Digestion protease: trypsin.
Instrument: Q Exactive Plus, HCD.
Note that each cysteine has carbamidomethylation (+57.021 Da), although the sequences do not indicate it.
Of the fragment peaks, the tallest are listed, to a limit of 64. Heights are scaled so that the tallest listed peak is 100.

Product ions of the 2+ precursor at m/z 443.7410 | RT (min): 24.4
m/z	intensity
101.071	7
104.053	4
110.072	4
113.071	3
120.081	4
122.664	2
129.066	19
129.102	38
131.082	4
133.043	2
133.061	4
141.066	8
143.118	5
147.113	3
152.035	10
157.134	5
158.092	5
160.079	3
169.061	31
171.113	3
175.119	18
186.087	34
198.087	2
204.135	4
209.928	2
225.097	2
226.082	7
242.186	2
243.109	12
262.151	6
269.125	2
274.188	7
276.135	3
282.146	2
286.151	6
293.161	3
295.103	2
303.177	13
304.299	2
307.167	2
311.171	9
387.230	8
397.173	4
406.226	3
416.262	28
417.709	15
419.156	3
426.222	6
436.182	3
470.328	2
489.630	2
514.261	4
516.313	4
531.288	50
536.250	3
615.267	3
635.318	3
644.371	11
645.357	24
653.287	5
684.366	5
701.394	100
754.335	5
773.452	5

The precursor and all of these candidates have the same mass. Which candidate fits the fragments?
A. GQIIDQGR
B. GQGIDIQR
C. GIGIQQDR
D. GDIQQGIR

Answer: B (GQGIDIQR).

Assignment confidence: very strong, 99%
Annotation: y6 701.39; y4 531.29; b2 186.09; b2-NH3 169.06; y3 416.26; y1 175.12; y2 303.18; b3 243.11; y5 644.37; imm(Q) 101.07; b3-NH3 226.08; y2-NH3 286.15; y6-NH3 684.37; internal-GI-CO 143.12; a2 158.09; y4-NH3 514.26; y7-H2O²⁺ 406.23; internal-GI 171.11; b3-H2O 225.10